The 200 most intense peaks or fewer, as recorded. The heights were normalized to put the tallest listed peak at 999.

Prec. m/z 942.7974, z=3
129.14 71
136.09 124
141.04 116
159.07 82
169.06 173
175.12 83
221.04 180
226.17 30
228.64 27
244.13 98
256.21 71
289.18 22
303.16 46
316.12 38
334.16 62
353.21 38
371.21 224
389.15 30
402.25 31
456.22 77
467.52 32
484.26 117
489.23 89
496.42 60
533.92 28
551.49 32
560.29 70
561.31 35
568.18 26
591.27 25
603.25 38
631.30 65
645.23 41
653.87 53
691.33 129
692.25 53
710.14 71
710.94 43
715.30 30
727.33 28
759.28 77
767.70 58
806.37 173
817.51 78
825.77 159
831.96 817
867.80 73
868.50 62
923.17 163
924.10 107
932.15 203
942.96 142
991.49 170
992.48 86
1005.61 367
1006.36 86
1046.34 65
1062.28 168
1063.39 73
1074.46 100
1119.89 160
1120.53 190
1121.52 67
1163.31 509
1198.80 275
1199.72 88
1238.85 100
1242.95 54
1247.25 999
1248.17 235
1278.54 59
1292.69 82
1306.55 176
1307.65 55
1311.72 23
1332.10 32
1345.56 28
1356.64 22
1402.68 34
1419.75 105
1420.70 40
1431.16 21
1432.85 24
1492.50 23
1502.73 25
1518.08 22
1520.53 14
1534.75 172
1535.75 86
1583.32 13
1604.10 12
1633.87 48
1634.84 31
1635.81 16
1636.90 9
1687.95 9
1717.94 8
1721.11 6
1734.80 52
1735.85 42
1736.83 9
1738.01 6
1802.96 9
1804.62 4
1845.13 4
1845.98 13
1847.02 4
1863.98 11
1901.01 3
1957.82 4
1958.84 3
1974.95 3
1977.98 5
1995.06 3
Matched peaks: 175.12: y1 +R, 303.16: y2 +Q, 402.25: y3 +V, 489.23: y4 +S, 560.29: y5 +A, 691.33: y6 +M, 806.37: y7 +D, 991.49: y9 +GK, 496.42: y9(2+), 1120.53: y10 +E, 1306.55: y11 +W, 653.87: y11(2+), 1419.75: y12 +L, 1534.75: y13 +D, 1633.87: y14 +V, 1734.80: y15 +T, 932.15: y16(2+) +Q, 1005.61: y17(2+) +F, 1062.28: y18(2+) +L, 1119.89: y19(2+) +D, 1163.31: y20(2+) +S, 1198.80: y21(2+) +A, 1247.25: y22(2+) +P, 831.96: y22(3+), 1332.10: y24(2+) +GI, 221.04: b2 +YG, 334.16: b3 +I, 1292.69: b12, 1402.68: y12-17, 923.17: y16-18(2+), 316.12: b3-18, 484.26: b5-18, 1074.46: b10-18, 1502.73: b14-18, 136.09: immonium Y, 159.07: immonium W, 692.25: y6 13C, 992.48: y9 13C, 1121.52: y10 13C, 1307.65: y11 13C, 1420.70: y12 13C, 1535.75: y13 13C, 1634.84: y14 13C, 1735.85: y15 13C
Candidates, best first:
- YGIPASDLFQTVDLWEGKDMASVQR (confident)
PTMs: none; Precursor mass error: +0.3 ppm; Explained intensity: 67%; Backbone bonds with an ion: 23 of 24; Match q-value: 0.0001; Precursor neutral mass: 2825.370 Da

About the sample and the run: In terms of species, the sample is from Xenopus laevis. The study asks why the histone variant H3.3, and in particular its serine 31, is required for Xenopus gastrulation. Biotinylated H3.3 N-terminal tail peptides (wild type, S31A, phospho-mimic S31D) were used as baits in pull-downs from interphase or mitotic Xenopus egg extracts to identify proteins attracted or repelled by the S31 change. Recorded for this sample: material: egg extract; extract: biotinylated H3.3 N-terminal tail peptide pull-down, streptavidin beads. Digestion of the proteins employed trypsin. MS/MS on Orbitrap Fusion, fragmentation by HCD. Low-resolution MS/MS; allow 0.5 m/z on fragment masses.